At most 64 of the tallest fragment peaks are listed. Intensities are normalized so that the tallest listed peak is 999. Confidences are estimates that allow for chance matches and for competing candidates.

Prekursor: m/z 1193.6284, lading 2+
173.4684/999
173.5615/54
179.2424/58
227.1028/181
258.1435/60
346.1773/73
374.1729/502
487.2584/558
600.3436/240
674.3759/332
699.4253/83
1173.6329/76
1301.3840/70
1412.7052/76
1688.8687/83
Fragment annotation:
- y6, 674.3759
- b2 +[Formyl]-TP, 227.1028
- b3 +F, 374.1729
- b4 +L, 487.2584
- b5 +L, 600.3436
- y2-H2O, 258.1435
- a3, 346.1773
Match: [Formyl]-TPFLLVGTQIDLRDDPSTIEK
Estimated confidence: uncertain, 40%
Measured neutral mass: 2385.242 Da

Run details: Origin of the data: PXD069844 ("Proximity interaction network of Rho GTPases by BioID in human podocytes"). Derived from Homo sapiens. Sample conditions: material: immortalized podocytes, streptavidin pulldown; treatment: BioID bait Cdc42; genotype: wild type. Proteolysis: trypsin. Acquisition was done on Orbitrap Fusion.